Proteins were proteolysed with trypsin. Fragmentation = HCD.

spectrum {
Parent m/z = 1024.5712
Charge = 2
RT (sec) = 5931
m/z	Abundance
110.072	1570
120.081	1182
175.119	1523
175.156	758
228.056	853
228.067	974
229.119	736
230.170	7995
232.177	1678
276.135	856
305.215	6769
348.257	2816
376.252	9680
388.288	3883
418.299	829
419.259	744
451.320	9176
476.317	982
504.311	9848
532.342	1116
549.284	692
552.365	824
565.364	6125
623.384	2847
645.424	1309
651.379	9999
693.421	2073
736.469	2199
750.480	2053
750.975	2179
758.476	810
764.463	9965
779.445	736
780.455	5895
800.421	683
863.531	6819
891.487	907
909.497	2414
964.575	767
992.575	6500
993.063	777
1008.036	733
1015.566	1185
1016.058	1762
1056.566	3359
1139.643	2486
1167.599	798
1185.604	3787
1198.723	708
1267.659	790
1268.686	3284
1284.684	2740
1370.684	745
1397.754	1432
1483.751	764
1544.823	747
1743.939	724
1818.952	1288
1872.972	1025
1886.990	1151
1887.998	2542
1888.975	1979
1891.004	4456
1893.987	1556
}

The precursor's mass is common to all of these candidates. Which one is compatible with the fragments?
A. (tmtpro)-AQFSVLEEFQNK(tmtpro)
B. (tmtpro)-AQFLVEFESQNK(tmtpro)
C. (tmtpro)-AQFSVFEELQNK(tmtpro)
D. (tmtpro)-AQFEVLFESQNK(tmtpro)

Option B: (tmtpro)-AQFLVEFESQNK(tmtpro).

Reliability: very high
What each peak is: 451.320: y1, 565.364: y2, 693.421: y3, 780.455: y4, 909.497: y5, 1056.566: y6, 1185.604: y7, 1284.684: y8, 1397.754: y9, 1544.823: y10, 376.252: b1, 504.311: b2, 651.379: b3, 764.463: b4, 863.531: b5, 992.575: b6, 1139.643: b7, 1268.686: b8, 891.487: y5-H2O, 1167.599: y7-H2O, 1267.659: y8-NH3, 348.257: a1, 476.317: a2, 623.384: a3, 736.469: a4, 964.575: a6, 1015.566: precursor-H2O++, 1016.058: precursor-NH3++, 229.119: int(VE), 276.135: int(QF), 120.081: imm(F), 305.215: whole tag